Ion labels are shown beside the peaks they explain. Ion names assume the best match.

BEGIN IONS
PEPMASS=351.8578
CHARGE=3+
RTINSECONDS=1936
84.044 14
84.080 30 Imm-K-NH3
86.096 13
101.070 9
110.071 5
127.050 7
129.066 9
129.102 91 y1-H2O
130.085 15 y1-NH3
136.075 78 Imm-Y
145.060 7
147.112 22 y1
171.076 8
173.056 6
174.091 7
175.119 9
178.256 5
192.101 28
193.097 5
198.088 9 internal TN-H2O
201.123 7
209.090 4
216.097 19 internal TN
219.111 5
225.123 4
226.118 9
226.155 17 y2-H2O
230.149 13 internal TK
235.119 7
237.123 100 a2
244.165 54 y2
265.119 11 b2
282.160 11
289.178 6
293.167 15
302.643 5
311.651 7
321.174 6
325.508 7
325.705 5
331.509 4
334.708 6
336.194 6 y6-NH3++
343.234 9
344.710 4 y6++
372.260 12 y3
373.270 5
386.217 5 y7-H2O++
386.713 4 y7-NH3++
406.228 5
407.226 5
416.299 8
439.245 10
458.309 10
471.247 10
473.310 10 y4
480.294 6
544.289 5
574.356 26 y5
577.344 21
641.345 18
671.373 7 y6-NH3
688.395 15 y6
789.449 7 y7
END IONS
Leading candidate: TYTNTTKPK [99%]
Formula: C46H76N12O16 | Mass error: +1.3 ppm | Observed mass: 1052.552 Da

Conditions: Experimental condition: organism: Saccharomyces cerevisiae. Protein digestion was performed with trypsin. Acquired with HCD fragmentation.